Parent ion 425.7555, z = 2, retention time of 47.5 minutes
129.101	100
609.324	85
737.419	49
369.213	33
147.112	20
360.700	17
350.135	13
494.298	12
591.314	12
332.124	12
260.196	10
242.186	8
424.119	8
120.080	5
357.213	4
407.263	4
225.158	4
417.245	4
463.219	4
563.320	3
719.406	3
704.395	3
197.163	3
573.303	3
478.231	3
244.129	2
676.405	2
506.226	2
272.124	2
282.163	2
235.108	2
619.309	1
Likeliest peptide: LKDSFLK - firm
Mods: none; Molecular formula: C40H67N9O11; Calculated monoisotopic mass: 849.4960 Da; Error: +0.5 ppm; Matched intensity: 96%; Cleavages seen: 6 of 6; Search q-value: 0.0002; From protein: protein disulfide-isomerase (HPBE_LOCUS18372, A0A183G8Y5); Position in protein: 116-122; Taxon: Heligmosomoides polygyrus; Observed mass: 849.496 Da
Assignments: y1 147.112, y2 260.196, y3 407.263, y4 494.298, y5 609.324, y6 737.419, y6^2 369.213, b2 242.186, b3 357.213, b5 591.314, b6 704.395, y1-H2O 129.101, y6-H2O 719.406, y6-NH3^2 360.700, b2-NH3 225.158, b5-H2O 573.303, a5 563.320, a6 676.405, precursor-NH3^2 417.245, int SF 235.108, int KD 244.129, int DSF-H2O 332.124, int DSF 350.135, int DSFL 463.219, int KDSF 478.231, F immonium 120.080

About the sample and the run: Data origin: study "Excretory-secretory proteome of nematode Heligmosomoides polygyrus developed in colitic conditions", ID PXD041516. The analysed material came from Heligmosomoides polygyrus bakeri. The sample: material: excretory-secretory products; time: L4 stage (6 days post infection). Protease used: trypsin. What were the spectra measured on? LTQ Orbitrap Elite.